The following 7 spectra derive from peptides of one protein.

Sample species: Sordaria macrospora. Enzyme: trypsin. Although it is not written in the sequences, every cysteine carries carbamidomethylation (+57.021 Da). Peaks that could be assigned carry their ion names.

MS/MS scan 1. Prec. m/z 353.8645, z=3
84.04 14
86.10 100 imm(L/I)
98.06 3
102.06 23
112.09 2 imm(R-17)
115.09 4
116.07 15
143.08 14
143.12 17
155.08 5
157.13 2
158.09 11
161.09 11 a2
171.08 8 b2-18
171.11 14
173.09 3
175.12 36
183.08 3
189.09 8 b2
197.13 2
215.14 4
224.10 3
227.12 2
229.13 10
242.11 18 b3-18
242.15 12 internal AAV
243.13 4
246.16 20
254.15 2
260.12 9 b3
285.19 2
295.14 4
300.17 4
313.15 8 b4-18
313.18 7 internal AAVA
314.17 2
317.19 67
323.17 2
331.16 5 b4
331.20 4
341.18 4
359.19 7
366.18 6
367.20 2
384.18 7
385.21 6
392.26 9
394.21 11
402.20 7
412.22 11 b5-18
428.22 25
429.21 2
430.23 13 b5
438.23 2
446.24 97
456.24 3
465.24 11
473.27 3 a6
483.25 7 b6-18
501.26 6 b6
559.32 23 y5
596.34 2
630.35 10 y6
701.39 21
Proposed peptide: STAAVAGRVLD [very high]

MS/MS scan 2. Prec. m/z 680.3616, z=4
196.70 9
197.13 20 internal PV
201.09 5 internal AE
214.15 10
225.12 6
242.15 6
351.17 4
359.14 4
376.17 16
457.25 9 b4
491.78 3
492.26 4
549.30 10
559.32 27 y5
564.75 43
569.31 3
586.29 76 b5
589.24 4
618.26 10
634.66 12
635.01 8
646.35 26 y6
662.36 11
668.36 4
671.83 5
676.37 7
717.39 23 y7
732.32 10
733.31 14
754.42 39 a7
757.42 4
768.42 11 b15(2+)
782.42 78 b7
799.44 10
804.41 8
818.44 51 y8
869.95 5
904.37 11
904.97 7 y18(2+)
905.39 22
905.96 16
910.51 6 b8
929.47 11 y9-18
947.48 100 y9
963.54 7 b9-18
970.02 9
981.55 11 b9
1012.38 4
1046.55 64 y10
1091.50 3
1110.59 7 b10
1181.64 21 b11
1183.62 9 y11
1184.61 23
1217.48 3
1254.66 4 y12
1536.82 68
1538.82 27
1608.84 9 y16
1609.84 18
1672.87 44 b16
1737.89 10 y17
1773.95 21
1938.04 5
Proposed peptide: RATQEPVKAEAPVSAHVETASPSISR [very high]

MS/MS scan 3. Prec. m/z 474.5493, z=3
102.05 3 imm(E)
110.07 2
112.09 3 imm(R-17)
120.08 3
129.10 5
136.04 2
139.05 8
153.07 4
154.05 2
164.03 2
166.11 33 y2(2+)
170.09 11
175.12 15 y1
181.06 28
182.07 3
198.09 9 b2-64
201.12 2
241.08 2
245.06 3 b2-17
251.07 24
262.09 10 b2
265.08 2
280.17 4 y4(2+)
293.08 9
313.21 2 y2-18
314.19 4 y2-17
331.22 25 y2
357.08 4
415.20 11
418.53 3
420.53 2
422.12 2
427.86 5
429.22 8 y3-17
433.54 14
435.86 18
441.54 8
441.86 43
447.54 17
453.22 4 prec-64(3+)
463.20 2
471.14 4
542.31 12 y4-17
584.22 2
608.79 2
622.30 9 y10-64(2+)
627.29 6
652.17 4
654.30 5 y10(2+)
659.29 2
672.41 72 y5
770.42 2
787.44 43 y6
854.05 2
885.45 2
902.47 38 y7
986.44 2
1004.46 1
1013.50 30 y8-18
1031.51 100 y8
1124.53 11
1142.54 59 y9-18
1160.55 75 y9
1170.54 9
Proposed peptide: NM(+15.99)EEDDILDRR [very high]

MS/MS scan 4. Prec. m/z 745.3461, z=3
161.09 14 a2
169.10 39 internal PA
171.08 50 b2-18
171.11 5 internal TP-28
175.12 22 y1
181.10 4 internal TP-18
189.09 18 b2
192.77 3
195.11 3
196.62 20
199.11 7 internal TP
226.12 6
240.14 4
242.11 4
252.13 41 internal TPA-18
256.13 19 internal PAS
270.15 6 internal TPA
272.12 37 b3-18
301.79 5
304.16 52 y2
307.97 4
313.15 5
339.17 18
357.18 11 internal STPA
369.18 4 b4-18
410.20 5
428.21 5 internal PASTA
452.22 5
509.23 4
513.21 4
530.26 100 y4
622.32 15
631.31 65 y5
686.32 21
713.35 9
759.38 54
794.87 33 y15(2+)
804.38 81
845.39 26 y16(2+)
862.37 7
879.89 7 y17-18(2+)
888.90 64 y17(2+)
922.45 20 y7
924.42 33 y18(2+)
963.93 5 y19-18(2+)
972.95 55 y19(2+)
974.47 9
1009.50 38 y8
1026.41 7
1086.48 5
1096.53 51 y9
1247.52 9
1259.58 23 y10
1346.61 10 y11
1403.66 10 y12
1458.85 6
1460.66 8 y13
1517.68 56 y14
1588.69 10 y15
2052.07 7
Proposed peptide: TSTPASTAGGGSYSSYKTPEER [very high]

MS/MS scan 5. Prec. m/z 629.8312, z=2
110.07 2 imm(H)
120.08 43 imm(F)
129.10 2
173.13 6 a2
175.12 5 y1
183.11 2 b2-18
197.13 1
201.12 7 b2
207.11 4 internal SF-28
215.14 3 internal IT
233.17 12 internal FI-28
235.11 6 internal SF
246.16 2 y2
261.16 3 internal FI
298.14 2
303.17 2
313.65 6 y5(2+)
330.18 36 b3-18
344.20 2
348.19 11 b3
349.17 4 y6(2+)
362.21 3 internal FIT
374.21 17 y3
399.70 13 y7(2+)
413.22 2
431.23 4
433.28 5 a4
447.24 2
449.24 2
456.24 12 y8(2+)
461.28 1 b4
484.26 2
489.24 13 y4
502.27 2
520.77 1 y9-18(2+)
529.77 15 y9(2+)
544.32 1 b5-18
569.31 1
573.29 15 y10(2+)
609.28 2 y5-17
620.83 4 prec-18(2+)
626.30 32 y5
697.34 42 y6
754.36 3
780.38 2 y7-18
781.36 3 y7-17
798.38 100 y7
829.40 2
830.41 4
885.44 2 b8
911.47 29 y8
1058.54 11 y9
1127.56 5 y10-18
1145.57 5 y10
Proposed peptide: LSFITAHDQAR [very high]

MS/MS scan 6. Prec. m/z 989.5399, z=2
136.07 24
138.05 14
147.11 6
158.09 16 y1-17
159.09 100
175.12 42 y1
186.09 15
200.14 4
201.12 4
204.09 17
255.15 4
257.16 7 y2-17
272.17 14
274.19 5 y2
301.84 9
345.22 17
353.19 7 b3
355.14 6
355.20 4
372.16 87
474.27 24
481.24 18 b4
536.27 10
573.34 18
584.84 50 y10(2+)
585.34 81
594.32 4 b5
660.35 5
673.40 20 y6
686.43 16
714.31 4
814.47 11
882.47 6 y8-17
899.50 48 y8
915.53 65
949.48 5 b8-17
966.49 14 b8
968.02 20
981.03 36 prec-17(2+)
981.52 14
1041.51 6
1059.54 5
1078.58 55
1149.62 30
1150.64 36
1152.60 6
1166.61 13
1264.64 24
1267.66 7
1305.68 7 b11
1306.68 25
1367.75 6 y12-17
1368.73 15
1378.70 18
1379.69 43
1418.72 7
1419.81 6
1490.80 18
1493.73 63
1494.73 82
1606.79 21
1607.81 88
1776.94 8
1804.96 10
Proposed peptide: (-17.03)-QLQQLTDRIPELASQVR [very high]
Probably mixed in: NAWLDNDAYTQLVEAVR, charge 2, m/z 989.49; its peaks: b2 (186.09), y3 (345.22), b3 (372.16), y4 (474.27), y5 (573.34), y8 (915.53), y9 (1078.58), y12 (1378.70), y13 (1493.73)

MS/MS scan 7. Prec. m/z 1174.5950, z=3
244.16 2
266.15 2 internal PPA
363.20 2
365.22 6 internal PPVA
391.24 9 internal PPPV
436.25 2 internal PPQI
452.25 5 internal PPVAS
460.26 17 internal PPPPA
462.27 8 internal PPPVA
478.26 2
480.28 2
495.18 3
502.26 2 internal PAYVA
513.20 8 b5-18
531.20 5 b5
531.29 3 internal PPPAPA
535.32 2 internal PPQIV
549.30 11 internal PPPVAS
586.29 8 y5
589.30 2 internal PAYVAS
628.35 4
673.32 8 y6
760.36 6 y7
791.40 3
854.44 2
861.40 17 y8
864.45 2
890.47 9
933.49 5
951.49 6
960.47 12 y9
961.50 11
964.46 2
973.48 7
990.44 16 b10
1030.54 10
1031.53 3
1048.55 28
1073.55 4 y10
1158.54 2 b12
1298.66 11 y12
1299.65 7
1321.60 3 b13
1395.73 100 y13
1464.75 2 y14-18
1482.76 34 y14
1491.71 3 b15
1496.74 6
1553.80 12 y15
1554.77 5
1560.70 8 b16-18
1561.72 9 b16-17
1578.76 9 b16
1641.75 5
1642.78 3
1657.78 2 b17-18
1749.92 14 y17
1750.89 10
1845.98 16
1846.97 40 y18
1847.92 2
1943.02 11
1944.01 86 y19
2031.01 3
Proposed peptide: EEANSPPPPAPAYVASPPPVASPPQIVTSSPNAER [very high]

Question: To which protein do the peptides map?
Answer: Actin cytoskeleton-regulatory complex protein PAN1 (SMACR_05347, A0A8S8ZSI4).